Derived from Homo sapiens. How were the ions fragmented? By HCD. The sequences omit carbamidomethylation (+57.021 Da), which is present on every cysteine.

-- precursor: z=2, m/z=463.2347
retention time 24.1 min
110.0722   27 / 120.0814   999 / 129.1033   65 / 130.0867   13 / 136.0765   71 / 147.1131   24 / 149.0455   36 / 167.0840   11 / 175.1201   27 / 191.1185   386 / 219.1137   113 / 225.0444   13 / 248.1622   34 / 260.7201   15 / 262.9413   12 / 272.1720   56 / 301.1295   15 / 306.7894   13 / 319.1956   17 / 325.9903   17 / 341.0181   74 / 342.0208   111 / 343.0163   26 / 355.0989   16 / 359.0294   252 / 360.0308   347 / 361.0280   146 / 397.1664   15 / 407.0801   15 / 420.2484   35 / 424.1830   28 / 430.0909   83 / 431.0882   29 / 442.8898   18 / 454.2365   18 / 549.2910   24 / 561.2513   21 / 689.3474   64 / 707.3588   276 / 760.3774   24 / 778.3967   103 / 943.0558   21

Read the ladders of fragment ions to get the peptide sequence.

The 2+ precursor at m/z 463.2347 corresponds to a neutral mass of 924.455 Da.

Reading from the C-terminal end, the y series starts at water plus a proton (19.018):
y1 147.1131: +128.0953 = K
y2 248.1622: +101.0491 = T
y3 319.1956: +71.0334 = A
y4 420.2484: +101.0528 = T
y5 549.2910: +129.0426 = E
y7 707.3588: +158.0678 = a gap (could be A + S, or G + T, in either order)
y8 778.3967: +71.0379 = A
MH+ minus the last y ion: 147.07 = F

Reading, N- to C-terminus: FA<gap 158.0678>ETATK (unresolved stretches are given as masses).

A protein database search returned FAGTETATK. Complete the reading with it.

- GT: calculated 158.069, observed 158.0678
Whole peptide: calculated 924.455 Da, measured 924.455.

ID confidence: 99%
Ions assigned: 147.11 y1; 248.16 y2; 319.20 y3; 420.25 y4; 549.29 y5; 707.36 y7; 778.40 y8; 219.11 b2; 129.10 y1-H2O; 130.09 y1-NH3; 689.35 y7-H2O; 760.38 y8-H2O; 191.12 a2; 454.24 prec-H2O 2+; 120.08 Imm-F